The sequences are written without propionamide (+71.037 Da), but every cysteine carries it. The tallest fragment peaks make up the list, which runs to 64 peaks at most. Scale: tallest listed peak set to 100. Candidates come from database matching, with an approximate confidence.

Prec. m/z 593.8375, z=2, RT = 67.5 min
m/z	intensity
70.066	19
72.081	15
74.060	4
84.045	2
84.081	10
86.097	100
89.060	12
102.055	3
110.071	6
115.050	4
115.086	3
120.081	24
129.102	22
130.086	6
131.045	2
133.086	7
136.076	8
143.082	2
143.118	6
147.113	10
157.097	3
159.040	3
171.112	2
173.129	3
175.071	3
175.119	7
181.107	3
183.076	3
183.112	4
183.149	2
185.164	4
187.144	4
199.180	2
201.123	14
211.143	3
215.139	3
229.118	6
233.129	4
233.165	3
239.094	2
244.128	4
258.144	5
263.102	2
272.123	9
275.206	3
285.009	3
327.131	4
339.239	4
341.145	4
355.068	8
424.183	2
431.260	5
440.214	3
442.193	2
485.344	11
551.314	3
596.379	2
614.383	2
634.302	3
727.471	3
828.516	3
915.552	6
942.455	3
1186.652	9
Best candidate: [Carbamyl]-DLSTIEPLKK (0.45) or [Carbamyl]-DISTLEPLKK (0.45)
These differ only by I and L, which have the same mass.
Neutral mass: 1185.660 Da
Ion assignments under the best match: 70.066 (imm. P) | 74.060 (imm. T) | 84.045 (imm. E-H2O) | 84.081 (imm. K-NH3) | 86.097 (imm. L/I) | 102.055 (imm. E) | 129.102 (y1-H2O) | 130.086 (y1-NH3) | 131.045 (a1) | 147.113 (y1) | 159.040 (b1) | 173.129 (int LS-CO) | 183.112 (int LS-H2O) | 183.149 (int PL-CO) | 187.144 (int TI-CO) | 201.123 (int LS) | 211.143 (int PL) | 215.139 (int TI) | 244.128 (a2) | 272.123 (b2) | 275.206 (y2) | 339.239 (int PLK) | 341.145 (b3-H2O) | 442.193 (b4-H2O) | 485.344 (y4) | 596.379 (y5-H2O) | 614.383 (y5) | 727.471 (y6) | 828.516 (y7) | 915.552 (y8)

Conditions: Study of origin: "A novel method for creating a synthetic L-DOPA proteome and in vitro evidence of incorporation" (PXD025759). The analysed material came from Homo sapiens. Conditions of this sample: strain: SH-SY5Y; material: cell lysate tryptic digest (pooled, untreated cells); treatment: tyrosinase conversion; dose: tyrosinase:peptide 1:1. Proteolysis: trypsin. The instrument used was Q Exactive.